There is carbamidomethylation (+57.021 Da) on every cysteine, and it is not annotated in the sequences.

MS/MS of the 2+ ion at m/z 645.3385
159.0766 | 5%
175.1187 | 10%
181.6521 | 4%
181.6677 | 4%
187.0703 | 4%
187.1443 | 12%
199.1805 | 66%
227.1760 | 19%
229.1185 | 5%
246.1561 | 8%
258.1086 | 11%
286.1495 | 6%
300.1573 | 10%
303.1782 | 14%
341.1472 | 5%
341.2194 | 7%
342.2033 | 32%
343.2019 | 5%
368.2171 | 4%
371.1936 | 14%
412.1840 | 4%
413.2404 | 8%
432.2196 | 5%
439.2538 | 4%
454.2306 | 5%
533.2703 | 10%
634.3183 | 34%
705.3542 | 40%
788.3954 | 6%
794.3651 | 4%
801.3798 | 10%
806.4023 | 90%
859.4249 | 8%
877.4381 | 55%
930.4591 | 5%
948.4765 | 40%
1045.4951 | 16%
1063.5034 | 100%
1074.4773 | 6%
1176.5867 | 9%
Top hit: LLDAATATTEQR
Estimated confidence: 0.99
Calculated monoisotopic mass: 1288.6623 Da | Precursor mass error: +0.1 ppm | Backbone bonds with an ion: 11 of 11 | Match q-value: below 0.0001 | Protein match: Uncharacterized protein Rv2000 (Rv2000, P9WLN7) | Protein positions: 526-537 | Species: Mycobacterium tuberculosis | Measured neutral mass: 1288.662 Da | Order taken from the database: none
Marked peaks: int(DA-CO) 159.0766; y1 175.1187; int(DA) 187.0703; a2 199.1805; b2 227.1760; int(LD) 229.1185; int(EQ) 258.1086; y2-NH3 286.1495; int(LDA) 300.1573; y2 303.1782; b3 342.2033; int(LDAA) 371.1936; b4 413.2404; y3 432.2196; y4 533.2703; y5 634.3183; y6 705.3542; y7-H2O 788.3954; y7 806.4023; y8-H2O 859.4249; y8 877.4381; y9-H2O 930.4591; y9 948.4765; y10-H2O 1045.4951; y10 1063.5034; y11 1176.5867

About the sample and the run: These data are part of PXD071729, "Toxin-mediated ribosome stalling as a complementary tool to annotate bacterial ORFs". Organism: Mycobacterium tuberculosis H37Rv. Digestion enzyme: trypsin. Mass spectrometer: Orbitrap Eclipse.